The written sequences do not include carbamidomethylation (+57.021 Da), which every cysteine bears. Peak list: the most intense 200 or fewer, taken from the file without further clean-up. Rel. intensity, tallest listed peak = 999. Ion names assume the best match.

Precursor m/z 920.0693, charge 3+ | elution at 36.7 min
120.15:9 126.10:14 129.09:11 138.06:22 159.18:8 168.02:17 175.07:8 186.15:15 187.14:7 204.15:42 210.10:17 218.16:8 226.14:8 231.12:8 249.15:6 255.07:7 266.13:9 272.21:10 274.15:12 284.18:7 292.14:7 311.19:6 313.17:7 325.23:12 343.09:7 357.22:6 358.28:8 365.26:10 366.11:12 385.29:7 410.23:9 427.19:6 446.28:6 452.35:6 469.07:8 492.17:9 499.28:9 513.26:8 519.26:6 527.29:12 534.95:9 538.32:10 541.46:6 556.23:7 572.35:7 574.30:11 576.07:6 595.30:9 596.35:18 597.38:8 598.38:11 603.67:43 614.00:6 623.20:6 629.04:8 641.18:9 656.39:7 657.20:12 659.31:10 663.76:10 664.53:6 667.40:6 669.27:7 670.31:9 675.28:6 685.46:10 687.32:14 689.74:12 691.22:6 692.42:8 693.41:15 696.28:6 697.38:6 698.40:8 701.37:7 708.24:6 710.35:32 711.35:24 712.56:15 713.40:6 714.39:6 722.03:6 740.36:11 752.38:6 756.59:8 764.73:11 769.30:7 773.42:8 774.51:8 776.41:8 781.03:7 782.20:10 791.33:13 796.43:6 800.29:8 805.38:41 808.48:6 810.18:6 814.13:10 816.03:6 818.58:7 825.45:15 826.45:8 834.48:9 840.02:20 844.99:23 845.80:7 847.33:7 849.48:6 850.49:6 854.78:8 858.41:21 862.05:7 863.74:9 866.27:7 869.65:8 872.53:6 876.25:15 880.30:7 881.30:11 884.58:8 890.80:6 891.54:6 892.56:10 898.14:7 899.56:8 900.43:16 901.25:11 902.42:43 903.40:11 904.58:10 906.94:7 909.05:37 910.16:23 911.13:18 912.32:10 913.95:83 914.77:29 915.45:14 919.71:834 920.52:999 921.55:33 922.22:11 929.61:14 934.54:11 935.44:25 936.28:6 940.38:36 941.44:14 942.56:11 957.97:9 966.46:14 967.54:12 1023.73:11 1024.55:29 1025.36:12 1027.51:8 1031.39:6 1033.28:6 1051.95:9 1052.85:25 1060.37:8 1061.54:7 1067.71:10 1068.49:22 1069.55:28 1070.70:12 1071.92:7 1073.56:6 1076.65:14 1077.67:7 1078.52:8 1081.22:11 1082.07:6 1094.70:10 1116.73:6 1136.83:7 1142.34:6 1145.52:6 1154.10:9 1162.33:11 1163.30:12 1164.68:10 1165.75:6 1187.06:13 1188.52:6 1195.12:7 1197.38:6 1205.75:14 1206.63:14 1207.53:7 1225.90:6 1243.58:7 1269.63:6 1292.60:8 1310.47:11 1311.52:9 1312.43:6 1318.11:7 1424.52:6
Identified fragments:
| m/z | ion |
|---|---|
| 175.07 | y1 +R |
| 272.21 | y2 +P |
| 385.29 | y3 +L |
| 740.36 | y6 +EPQ(deam) |
| 940.38 | y8 +SL |
| 1068.49 | y10 +AG |
| 685.46 | y13^2 +GED |
| 1023.73 | y18^2 |
| 1154.10 | y21^2 +SSS |
| 284.18 | b3 +DAP |
| 452.35 | b5 +PA |
| 881.30 | b17^2 |
| 1292.60 | b25^2 |
| 266.13 | b3-18 |
| 913.95 | parent-18^3 |
| 941.44 | y8 isotope |
Possible peptides:
#1 DAPPASSSCLCQDGEDAGSLEPQ(deam)LPR	low, 50%

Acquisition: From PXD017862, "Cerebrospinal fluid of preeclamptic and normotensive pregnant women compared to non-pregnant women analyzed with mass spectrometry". Sample organism: Homo sapiens. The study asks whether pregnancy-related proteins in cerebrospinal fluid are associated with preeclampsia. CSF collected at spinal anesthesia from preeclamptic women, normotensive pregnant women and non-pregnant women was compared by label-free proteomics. Recorded for this sample: material: cerebrospinal fluid; clinical group: non-pregnant. Digestion: trypsin. Acquisition: HCD on Orbitrap Fusion Lumos. Expect fragment mass errors of up to 0.5 m/z.